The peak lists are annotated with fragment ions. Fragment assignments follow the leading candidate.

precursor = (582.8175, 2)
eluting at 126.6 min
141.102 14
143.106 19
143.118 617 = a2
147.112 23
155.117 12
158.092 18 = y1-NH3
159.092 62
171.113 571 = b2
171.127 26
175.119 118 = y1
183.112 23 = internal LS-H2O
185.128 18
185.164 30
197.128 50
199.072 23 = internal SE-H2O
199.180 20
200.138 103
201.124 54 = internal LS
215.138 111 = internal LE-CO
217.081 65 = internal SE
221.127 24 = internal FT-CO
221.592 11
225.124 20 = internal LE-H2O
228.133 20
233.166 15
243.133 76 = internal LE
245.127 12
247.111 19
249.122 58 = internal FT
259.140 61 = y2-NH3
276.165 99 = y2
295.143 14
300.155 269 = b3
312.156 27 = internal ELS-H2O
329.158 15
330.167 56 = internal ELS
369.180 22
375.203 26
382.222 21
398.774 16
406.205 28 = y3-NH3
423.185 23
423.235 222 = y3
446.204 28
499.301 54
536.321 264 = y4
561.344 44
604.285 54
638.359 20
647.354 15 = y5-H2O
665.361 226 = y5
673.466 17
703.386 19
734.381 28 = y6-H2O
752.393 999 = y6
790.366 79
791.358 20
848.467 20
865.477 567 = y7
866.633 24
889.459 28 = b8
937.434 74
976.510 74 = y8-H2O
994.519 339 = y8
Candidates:
* GLELSELFTR (prob. 99%)
Mods: none; Molecular formula: C52H85N13O17; Calculated monoisotopic mass: 1163.6186 Da; Explained intensity: 83%; Bonds covered: 8 of 9; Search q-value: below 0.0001; Source protein: Uncharacterized protein (B9G79_04705, A0A1Z3N640); Location: 251-260; Organism: Bdellovibrio bacteriovorus; Residues whose order the peaks leave open: G1-L2

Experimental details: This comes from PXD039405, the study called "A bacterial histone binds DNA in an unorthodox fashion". Experimental condition: organism: Bdellovibrio bacteriovorus; material: cells; extract: whole cell extract; method: Q Exactive, HCD, 120 min gradient. Digestion was done with trypsin. Dissociation method: HCD.